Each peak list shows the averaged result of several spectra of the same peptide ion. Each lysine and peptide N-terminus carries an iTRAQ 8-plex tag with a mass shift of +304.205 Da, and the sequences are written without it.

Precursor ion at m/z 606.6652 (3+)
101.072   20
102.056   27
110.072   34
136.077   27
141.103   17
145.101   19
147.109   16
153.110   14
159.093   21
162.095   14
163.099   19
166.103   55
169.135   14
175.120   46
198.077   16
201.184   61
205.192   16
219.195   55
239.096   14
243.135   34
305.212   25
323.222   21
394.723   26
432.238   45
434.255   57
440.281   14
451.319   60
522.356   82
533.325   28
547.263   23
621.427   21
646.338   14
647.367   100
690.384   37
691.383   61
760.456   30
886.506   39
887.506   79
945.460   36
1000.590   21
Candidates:
1) EVNLLGQNVN(+0.98)AWR - 0.99
Modifications: deamidation on N10
Explained intensity: 35%
Protein match: tRNA-2-methylthio-N(6)-dimethylallyladenosine synthase (miaB, P0AEI1)
Protein positions: 195-207
Protein's organism: Escherichia coli
Order taken from the database: G6-N8, A11-W12
Interpreted peaks: 647.367 -> b3; 434.255 -> b1; 175.120 -> y1; 432.238 -> y3; 945.460 -> y8; 760.456 -> b4; 533.325 -> b2; 102.056 -> imm. E; 305.212 -> tag ion; 547.263 -> y4; 159.093 -> imm. W; 101.072 -> imm. Q; 646.338 -> y5

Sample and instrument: This one is from Escherichia coli. Fragmentation | HCD.